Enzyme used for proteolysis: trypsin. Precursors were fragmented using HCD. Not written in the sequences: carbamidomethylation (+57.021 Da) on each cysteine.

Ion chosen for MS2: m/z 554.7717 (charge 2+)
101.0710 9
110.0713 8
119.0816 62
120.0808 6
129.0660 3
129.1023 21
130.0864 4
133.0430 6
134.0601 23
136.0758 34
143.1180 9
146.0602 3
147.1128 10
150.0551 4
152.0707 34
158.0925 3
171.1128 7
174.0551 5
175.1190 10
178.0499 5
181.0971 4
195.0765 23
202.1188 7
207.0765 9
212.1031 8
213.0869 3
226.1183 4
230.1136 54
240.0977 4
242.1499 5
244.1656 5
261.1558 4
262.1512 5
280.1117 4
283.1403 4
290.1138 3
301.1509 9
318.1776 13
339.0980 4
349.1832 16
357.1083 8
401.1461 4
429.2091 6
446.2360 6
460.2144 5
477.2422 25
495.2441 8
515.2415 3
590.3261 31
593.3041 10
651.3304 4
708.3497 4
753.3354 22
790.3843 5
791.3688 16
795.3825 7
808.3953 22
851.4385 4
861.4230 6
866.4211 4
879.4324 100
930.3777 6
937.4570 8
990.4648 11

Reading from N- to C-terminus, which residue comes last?
That is arginine (R).

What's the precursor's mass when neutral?
Mass (neutral) 1107.529 Da, computed as (m/z − 1.00728) × 2.

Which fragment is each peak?
879.43: y7
230.11: b2
590.33: y5
477.24: y4
808.40: y6
349.18: y3
791.37: y6-NH3
990.46: y8-NH3
175.12: y1
101.07: imm Q
301.15: b3
495.24: y8-H2O++
212.10: b2-H2O
202.12: a2
861.42: y7-H2O
242.15: internal-LQ
262.15: y2
790.38: y6-H2O
460.21: y4-NH3
283.14: b3-H2O
158.09: y1-NH3
290.11: internal-AW[Dioxidation]
213.09: b2-NH3

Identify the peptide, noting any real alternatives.
TQAW[Dioxidation]LQSSR, probability 0.90

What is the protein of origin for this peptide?
Apolipoprotein C-IV (Apoc4, Q61268), residues 94 to 102.

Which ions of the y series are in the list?
y1, y2, y3, y4, y5, y6 and y7.

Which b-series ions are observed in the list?
b2 and b3.